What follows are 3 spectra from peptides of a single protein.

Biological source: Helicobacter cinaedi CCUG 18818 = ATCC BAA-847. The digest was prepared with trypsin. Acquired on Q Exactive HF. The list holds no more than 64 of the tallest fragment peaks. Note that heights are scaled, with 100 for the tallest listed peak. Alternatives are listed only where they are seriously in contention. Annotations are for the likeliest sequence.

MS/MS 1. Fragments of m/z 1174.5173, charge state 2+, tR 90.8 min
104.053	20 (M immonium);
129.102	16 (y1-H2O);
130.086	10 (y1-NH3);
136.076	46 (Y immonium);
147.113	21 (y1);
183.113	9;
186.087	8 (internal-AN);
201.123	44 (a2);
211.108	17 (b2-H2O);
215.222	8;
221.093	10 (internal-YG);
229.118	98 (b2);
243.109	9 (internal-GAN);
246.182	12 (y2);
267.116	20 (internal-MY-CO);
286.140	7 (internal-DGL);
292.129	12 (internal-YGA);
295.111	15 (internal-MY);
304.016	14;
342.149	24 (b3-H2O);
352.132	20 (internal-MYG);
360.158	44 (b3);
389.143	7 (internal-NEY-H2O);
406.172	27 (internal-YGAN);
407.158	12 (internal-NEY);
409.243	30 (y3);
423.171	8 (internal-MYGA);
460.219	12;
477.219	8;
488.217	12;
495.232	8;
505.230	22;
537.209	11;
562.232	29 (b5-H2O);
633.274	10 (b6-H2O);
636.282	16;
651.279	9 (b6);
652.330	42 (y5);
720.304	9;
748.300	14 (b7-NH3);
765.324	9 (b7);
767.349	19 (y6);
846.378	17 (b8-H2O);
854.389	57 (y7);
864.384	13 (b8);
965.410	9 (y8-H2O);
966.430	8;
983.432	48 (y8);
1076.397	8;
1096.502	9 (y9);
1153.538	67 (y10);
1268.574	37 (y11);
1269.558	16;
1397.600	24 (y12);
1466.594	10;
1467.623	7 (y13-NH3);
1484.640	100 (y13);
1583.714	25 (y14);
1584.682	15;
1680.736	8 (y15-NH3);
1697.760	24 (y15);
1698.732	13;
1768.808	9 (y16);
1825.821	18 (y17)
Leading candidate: EVMYGANVSEDGLESDNEYVK (firm)

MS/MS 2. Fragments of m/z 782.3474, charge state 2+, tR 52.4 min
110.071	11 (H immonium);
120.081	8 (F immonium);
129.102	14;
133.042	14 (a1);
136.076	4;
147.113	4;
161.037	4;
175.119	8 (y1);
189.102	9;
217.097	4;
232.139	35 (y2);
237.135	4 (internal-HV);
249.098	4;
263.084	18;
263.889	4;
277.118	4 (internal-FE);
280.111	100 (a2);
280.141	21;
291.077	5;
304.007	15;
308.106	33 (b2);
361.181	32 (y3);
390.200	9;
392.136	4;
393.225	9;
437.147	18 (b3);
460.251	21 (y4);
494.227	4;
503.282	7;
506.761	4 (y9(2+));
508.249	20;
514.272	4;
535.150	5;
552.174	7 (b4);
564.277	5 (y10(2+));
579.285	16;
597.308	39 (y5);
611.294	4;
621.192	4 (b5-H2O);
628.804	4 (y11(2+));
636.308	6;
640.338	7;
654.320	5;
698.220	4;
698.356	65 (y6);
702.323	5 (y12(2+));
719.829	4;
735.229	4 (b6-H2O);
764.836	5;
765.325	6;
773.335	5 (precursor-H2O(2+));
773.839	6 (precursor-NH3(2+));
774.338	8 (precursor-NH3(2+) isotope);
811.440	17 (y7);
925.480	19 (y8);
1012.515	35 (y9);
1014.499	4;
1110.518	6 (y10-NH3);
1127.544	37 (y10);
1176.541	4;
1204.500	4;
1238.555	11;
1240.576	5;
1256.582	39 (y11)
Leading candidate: C(+57.02)FEDSNITHVEGR (firm)

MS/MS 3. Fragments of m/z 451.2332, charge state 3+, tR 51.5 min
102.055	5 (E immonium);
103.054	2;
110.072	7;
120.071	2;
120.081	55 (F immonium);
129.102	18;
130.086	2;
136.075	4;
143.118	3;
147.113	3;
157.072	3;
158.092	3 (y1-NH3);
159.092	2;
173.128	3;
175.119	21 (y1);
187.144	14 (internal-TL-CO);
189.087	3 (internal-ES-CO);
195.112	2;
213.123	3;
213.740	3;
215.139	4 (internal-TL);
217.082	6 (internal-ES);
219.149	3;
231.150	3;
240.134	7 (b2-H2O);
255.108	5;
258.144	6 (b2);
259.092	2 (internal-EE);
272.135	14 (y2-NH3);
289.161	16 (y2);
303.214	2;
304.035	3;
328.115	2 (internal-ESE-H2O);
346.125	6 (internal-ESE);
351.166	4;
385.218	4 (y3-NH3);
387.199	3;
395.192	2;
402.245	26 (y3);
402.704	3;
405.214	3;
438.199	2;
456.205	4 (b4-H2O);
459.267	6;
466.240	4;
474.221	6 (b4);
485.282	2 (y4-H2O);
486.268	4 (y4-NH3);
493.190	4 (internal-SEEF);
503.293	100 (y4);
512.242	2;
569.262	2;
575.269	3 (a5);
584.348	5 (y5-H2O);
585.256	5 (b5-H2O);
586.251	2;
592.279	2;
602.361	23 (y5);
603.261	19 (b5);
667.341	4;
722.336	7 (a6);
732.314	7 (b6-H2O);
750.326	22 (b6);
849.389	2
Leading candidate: KESEEFVTLNR (firm)

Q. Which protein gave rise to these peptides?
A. Ribosome-binding ATPase YchF (ychF, A0AAI8QGP4).

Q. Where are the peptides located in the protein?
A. CFEDSNITHVEGR (107-119), KESEEFVTLNR (184-194), EVMYGANVSEDGLESDNEYVK (203-223).

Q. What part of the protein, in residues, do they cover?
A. Coverage = 45/366 residues = 12%.